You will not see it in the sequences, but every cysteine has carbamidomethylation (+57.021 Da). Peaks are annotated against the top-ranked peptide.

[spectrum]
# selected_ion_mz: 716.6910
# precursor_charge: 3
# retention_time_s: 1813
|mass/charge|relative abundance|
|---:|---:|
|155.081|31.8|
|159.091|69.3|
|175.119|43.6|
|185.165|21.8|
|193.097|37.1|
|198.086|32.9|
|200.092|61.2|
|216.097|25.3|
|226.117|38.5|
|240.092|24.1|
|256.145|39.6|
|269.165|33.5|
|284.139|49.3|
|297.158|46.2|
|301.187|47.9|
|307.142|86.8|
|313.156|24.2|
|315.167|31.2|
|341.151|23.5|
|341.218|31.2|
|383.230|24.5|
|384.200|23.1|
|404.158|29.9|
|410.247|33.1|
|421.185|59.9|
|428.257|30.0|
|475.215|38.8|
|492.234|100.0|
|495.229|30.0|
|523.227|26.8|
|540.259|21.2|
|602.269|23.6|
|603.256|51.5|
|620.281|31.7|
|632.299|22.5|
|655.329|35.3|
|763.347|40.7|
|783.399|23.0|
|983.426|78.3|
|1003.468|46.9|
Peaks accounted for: 307.142 = y2 | 421.185 = y3 | 620.281 = y5 | 763.347 = y6 | 983.426 = y8 | 216.097 = b3 | 315.167 = b4 | 428.257 = b5 | 404.158 = y3-NH3 | 603.256 = y5-NH3 | 198.086 = b3-H2O | 297.158 = b4-H2O | 410.247 = b5-H2O | 155.081 = internal GP | 226.117 = internal AGP | 256.145 = internal PW-CO | 284.139 = internal PW | 341.218 = internal LVQ | 159.091 = Imm-W
Match: AGSVLVQAGPWVGYE[+14.0157]QANCK, 40%

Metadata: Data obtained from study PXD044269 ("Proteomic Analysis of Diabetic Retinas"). The analysed material came from Mus musculus. Recorded for this sample: strain: C57BL/6J; material: retina; extract: global proteome (no glycan enrichment). Digest: trypsin. Instrument used: LTQ Orbitrap Velos. Fragmentation used: HCD.